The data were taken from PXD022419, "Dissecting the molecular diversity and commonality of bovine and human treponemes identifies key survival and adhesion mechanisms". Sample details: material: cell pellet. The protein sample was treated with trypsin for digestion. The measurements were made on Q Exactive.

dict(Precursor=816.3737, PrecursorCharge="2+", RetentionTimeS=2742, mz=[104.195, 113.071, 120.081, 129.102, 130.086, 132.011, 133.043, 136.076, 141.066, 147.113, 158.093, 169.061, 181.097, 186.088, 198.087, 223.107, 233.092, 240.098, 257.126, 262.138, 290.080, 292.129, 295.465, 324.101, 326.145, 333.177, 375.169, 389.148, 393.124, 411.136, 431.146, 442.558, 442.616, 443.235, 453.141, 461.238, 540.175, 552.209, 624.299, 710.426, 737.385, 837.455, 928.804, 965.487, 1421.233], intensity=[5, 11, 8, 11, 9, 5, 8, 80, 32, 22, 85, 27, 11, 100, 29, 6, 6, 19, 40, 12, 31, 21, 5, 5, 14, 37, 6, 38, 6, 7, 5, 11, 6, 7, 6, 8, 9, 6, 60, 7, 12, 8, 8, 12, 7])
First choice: NAASYC[Carbamidomethyl]EVIYQADK
Confidence: 99%
Could also be: n/a
Modifications: carbamidomethylation on C6; Elemental formula: C70H106N18O25S; Calculated monoisotopic mass: 1630.7297 Da; Explained intensity: 79%; Cleavages seen: 9 of 13; Protein: Uncharacterized protein (HMPREF9195_00560, A0AA87NNN3); Residues: 467-480; Neutral mass: 1630.733 Da; Residues whose order the peaks leave open: N1-A2, S4-C6, E7-V8
Peak annotations:
ion	m/z
y1-H2O	129.102
y1-NH3	130.086
imm(C(cam))	133.043
imm(Y)	136.076
y1	147.113
a2	158.093
b2-NH3	169.061
b2	186.088
b3-NH3	240.098
b3	257.126
y2	262.138
internal C[Carbamidomethyl]E	290.080
internal YQ	292.129
internal YC[Carbamidomethyl]	324.101
b4-H2O	326.145
y3	333.177
internal C[Carbamidomethyl]EV	389.148
internal SYC[Carbamidomethyl]-H2O	393.124
internal SYC[Carbamidomethyl]	411.136
internal YC[Carbamidomethyl]E	453.141
y4	461.238
internal SYC[Carbamidomethyl]E	540.175
internal YC[Carbamidomethyl]EV	552.209
y5	624.299
y6	737.385
y8	965.487